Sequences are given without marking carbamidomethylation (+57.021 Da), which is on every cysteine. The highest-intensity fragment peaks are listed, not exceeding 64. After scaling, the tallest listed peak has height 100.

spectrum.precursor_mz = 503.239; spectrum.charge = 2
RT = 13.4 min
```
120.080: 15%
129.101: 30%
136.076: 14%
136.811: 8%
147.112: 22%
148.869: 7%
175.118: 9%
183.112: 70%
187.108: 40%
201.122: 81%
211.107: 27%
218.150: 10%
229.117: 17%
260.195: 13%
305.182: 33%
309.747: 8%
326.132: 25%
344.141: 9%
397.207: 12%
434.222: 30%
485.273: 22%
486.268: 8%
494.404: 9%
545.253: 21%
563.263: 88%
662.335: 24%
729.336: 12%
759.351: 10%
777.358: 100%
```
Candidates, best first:
- EVDVEESAK: 99%
Modifications: none
Intensity explained: 68%
Source protein: Isoform d of RNA polymerase-associated protein CTR9 (ctr-9, Q03560-4)
Position in protein: 71-79
Organism: Caenorhabditis elegans
Measured neutral mass: 1004.463 Da
Order not shown by the fragments: E1-V2
What each peak is: y1-H2O 129.10 | y1 147.11 | a2 201.12 | b2-H2O 211.11 | y2 218.15 | b2 229.12 | y3 305.18 | b3-H2O 326.13 | b3 344.14 | y4 434.22 | y5-H2O 545.25 | y5 563.26 | y6 662.34 | y7-H2O 759.35 | y7 777.36

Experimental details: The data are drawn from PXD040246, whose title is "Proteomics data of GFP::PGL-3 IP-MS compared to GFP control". Taxon: Caenorhabditis elegans. Recorded for this sample: material: embryos; treatment: heat stress (26 °C); extract: GFP-Trap immunoprecipitation. The proteins had been digested by trypsin. Spectra were recorded on Orbitrap Exploris 480 using HCD fragmentation.